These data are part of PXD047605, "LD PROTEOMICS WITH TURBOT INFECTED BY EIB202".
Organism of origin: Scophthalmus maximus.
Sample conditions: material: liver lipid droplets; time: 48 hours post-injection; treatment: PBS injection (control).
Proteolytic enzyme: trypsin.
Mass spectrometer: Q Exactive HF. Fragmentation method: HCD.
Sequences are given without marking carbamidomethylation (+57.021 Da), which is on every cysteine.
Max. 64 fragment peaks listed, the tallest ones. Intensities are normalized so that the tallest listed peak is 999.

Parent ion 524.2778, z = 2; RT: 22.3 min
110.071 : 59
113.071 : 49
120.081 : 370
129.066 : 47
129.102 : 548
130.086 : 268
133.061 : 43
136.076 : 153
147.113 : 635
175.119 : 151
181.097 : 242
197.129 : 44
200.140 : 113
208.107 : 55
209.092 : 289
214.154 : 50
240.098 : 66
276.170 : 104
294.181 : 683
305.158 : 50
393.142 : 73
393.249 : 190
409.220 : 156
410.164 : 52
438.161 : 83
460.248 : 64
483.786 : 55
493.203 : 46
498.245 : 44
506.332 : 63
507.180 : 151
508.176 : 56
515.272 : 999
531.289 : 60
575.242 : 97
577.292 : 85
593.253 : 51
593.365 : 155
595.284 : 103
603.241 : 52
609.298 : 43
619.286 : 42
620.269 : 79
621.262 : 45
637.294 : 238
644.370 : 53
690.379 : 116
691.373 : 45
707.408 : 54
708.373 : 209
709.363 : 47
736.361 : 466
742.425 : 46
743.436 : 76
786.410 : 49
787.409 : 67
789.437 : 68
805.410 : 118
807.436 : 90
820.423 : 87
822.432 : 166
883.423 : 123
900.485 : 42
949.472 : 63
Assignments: F immonium = 120.081 | y1-H2O = 129.102 | y1-NH3 = 130.086 | y1 = 147.113 | b2-H2O = 208.107 | b2-NH3 = 209.092 | y2-H2O = 276.170 | y2 = 294.181 | y3 = 393.249 | b4-NH3 = 438.161 | y8++ = 460.248 | y4 = 506.332 | p-H2O++ = 515.272 | y5 = 593.365 | b6-H2O = 637.294 | y6-NH3 = 690.379 | y6 = 707.408 | b7-H2O = 736.361 | y7-NH3 = 805.410 | y7 = 822.432 | b8-H2O = 883.423
Leading candidate: QPDNSLVFK
Confidence: 0.99
Modified residues: none | Error: +1.3 ppm | Explained intensity: 64% | Neutral mass: 1046.541 Da